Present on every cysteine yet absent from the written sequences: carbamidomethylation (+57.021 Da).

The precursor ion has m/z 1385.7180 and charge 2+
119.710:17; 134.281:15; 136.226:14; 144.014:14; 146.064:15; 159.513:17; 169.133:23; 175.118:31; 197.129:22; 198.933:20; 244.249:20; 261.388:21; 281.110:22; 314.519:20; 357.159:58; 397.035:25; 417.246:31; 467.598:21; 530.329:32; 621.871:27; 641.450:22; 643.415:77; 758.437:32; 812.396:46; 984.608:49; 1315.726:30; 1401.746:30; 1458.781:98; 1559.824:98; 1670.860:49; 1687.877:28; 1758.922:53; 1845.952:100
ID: LGLGDPVCISAQTGSGTGDLLDLLLER, confident, 99%
Molecular formula: C118H200N32O42S | Calculated monoisotopic mass: 2769.4219 Da | Source protein: GTPase Der (der, A0A0S3ULG1) | Taxon: Prevotella intermedia | Neutral mass: 2769.421 Da | Order not fixed by the main ion series: L1-C8, S15-D19, L25-E26
Annotation: 175.118 y1 | 417.246 y3 | 530.329 y4 | 643.415 y5 | 758.437 y6 | 984.608 y8 | 1401.746 y13 | 1458.781 y14 | 1559.824 y15 | 1687.877 y16 | 1758.922 y17 | 1845.952 y18 | 812.396 b8 | 1670.860 y16-NH3 | 169.133 int PV-CO | 197.129 int PV | 357.159 int PVC

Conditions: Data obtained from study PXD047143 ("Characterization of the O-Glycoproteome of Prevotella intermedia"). The sample was obtained from Prevotella intermedia ATCC 25611 = DSM 20706. Sample conditions: strain: ATCC 25611. Cleavage enzyme: trypsin. The measurements were made on Orbitrap Fusion Lumos.